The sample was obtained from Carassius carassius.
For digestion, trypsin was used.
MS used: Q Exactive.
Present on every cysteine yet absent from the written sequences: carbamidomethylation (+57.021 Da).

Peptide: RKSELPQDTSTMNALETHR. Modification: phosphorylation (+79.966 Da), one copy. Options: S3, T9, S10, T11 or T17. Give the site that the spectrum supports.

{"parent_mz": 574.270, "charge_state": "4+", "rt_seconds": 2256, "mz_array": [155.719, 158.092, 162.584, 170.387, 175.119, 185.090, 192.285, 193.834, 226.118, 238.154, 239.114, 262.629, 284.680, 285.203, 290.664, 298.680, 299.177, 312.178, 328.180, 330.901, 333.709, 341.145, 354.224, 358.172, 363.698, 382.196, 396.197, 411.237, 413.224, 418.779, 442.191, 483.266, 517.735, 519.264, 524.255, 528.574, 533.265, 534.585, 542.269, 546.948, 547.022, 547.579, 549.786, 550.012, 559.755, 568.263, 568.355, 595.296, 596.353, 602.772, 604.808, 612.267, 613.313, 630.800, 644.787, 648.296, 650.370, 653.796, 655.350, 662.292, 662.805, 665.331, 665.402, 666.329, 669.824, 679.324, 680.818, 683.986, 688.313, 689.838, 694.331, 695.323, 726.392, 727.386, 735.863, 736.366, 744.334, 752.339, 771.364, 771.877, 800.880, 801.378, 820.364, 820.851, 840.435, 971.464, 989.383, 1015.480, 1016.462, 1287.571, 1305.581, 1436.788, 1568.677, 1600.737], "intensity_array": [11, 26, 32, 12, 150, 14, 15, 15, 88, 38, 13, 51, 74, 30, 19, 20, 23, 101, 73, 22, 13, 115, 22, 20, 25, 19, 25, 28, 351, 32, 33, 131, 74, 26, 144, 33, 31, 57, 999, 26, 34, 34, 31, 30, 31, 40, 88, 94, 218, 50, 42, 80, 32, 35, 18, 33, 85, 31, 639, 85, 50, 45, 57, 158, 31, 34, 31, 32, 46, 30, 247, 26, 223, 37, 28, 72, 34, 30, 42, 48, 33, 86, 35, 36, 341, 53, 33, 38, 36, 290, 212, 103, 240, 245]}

site: S3 | peptide: RKS(+79.97)ELPQDTSTMNALETHR. ion(s): b8^2 at 517.735, b5 at 694.331 and y14 at 1600.737 | fits: S3 | does not fit: T9. Agreement with b8^2 at 517.735, b5 at 694.331 and y14 at 1600.737 is found for S3 but not for S10. For b8^2 at 517.735, b5 at 694.331 and y14 at 1600.737, S3 gives a match and placement on T11 gives none.

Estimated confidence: 99%
Interpreted peaks:
158.092 → y1-NH3
175.119 → y1
226.118 → internal-PQ
239.114 → internal-TH
262.629 → y4-H2O^2
285.203 → b2
298.680 → b5-H3PO4^2
312.178 → y2
328.180 → y5^2
341.145 → internal-PQD
354.224 → b3-H3PO4
358.172 → y9^3
363.698 → y6^2
396.197 → b6^2
411.237 → b7-H3PO4^2
413.224 → y3
442.191 → internal-PQDT
483.266 → b4-H3PO4
517.735 → b8^2
519.264 → b9-H3PO4^2
524.255 → y4-H2O
542.269 → y4
549.786 → precursor-H3PO4^4
559.755 → b9-NH3^2
568.263 → b9^2
596.353 → b5-H3PO4
602.772 → b10-H2O^2
613.313 → b11-H3PO4^2
630.800 → y11^2
653.796 → b11-NH3^2
655.350 → y5
662.292 → b11^2
666.329 → a5
679.324 → y12-H2O^2
688.313 → y12^2
694.331 → b5
726.392 → y6
735.863 → b13-H3PO4^2
752.339 → y13^2
771.364 → b14-H3PO4^2
800.880 → y14^2
820.364 → b14^2
840.435 → y7
971.464 → y8
1016.462 → b8-H2O
1305.581 → b11-H2O
1568.677 → b13
1600.737 → y14